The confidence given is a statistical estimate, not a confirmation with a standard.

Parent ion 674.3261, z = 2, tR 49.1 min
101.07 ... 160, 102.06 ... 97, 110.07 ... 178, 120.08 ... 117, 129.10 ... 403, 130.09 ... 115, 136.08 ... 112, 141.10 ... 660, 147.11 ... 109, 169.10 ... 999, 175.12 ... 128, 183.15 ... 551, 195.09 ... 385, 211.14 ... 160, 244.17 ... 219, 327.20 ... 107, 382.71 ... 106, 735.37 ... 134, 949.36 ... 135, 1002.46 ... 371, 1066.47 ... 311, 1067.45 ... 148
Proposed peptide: APISEDAATTM[+15.9949]PK
Estimated confidence: 0.90
Also possible: none
Chemical formula: C56H94N14O22S
Calculated mass: 1346.6388 Da
Explained intensity: 68%
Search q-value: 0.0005
Measured neutral mass: 1346.638 Da
Stretches of unproven order: A1-P2, S4-D6, A7-M11
Fragment matches:
mz,ion
102.06,E immonium
129.10,y1-H2O
130.09,y1-NH3
141.10,a2
147.11,y1
169.10,b2
183.15,int. PI-CO
211.14,int. PI
244.17,y2
327.20,y3-CH4SO
735.37,y7
1066.47,y10

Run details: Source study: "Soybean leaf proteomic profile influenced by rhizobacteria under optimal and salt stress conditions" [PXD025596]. The sample was prepared from Glycine max. Experimental condition: material: leaf; setting: growth chamber, vermiculite; time: 28 days after planting. Proteins were digested with trypsin. The mass spectrometer was Q Exactive HF.